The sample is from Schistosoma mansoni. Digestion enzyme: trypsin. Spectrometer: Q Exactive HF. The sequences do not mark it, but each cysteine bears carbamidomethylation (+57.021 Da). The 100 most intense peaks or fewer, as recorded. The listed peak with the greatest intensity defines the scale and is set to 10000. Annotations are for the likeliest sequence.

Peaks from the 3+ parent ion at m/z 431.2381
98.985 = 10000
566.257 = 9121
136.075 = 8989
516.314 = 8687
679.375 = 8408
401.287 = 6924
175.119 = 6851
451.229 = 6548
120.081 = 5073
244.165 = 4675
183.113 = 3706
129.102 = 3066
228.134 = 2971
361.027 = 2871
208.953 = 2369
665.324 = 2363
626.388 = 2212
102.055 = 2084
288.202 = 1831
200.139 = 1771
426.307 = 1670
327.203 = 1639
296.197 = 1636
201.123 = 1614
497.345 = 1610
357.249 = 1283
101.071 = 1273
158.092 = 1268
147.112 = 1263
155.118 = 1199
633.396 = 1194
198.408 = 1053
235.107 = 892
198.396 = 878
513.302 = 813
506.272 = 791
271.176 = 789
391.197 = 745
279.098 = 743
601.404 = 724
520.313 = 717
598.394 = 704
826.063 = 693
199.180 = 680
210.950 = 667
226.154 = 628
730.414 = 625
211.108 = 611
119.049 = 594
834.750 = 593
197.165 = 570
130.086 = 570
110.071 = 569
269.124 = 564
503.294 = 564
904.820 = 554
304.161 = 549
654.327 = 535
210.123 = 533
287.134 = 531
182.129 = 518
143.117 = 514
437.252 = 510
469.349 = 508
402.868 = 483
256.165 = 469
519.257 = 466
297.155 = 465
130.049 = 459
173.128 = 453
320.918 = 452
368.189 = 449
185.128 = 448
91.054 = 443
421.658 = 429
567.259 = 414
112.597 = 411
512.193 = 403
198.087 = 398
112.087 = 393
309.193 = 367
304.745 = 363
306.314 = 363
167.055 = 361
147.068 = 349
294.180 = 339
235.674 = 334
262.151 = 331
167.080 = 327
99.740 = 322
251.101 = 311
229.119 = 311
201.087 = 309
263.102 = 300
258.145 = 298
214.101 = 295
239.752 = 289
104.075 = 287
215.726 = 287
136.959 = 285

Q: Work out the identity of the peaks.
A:
- 175.12: y1 +R
- 288.20: y2 +I
- 401.29: y3 +I
- 516.31: y4 +D
- 679.38: y5 +Y
- 228.13: b2 +QV
- 327.20: b3 +V
- 158.09: y1-17
- 271.18: y2-17
- 210.12: b2-18
- 211.11: b2-17
- 309.19: b3-18
- 437.25: b4-18
- 101.07: a1
- 200.14: a2
- 269.12: QSA-18 internal
- 287.13: QSA internal
- 112.09: imm R-17
- 136.08: imm Y

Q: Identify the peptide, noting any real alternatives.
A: QVVQSAYDIIR
Est. probability: 99%
Probable co-eluting peptide: KLAIAEVDFER, charge 3, m/z 430.90; its peaks: y2 304.16, b4 426.31, y3 451.23, b5 497.35, y4 566.26, b6 626.39, y5 665.32